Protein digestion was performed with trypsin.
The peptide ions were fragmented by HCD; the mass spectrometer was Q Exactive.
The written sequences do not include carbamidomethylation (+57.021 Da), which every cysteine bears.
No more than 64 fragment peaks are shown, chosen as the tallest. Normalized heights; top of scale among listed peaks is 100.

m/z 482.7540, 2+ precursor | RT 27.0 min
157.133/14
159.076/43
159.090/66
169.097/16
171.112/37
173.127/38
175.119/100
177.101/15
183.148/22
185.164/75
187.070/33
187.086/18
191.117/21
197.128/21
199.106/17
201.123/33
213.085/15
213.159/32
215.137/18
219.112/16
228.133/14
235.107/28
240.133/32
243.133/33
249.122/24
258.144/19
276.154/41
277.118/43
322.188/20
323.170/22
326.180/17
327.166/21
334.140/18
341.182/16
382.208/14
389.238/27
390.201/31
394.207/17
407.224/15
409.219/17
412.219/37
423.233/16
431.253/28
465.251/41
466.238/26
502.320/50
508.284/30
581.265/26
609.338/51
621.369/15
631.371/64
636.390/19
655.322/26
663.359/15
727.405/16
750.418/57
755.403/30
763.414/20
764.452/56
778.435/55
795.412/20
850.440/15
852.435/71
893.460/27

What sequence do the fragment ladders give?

In neutral form, the 2+ precursor at m/z 482.7540 has a mass of 963.493 Da.

y series (read from the C-terminus; start 19.018, water plus a proton):
y2 276.154: +257.136 = a gap that could be A + W, or E + K, or R + T
y3 389.238: +113.084 = L/I
y4 502.320: +113.082 = L/I
y5 631.371: +129.051 = E
y6 778.435: +147.064 = F
y7 893.460: +115.025 = D
Delta (MH+ - last y): 71.04 = A

b ladder, read from the N-terminal end, beginning with a proton (1.007):
b ion 187.070: +186.063 = a gap that could be W, or A + D, or E + G
b ion 334.140: +147.070 = F

Result: ADFELL[gap 257.136], incomplete where a mass is shown. L = Leu or Ile.

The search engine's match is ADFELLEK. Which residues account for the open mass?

257.136: EK, 257.138 by calculation
The peptide's calculated mass is 963.491 Da.

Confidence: near certain
Peak labels:
y2 276.154
y3 389.238
y4 502.320
y5 631.371
y6 778.435
y7 893.460
b2 187.070
b3 334.140
y2-H2O 258.144
a2 159.076